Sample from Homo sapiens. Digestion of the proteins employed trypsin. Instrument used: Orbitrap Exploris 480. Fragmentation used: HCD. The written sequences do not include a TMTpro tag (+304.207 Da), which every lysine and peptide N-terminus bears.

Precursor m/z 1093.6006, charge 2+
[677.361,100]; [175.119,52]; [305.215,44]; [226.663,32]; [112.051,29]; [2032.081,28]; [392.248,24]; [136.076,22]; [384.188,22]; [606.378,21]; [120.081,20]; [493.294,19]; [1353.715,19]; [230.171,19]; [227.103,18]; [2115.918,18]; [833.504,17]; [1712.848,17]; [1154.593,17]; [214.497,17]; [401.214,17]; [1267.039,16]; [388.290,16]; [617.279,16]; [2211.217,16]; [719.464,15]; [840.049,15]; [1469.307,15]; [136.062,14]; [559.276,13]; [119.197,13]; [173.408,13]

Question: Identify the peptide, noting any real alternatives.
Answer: STLINSLFLTDLYPER
Match probability: 0.99

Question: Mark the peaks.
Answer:
120.081,imm(F)
136.076,imm(Y)
175.119,y1
227.103,int PE
305.215,tag ion
384.188,y3-NH3
392.248,b1
401.214,y3
493.294,b2
606.378,b3
677.361,y5
719.464,b4
833.504,b5
1353.715,y11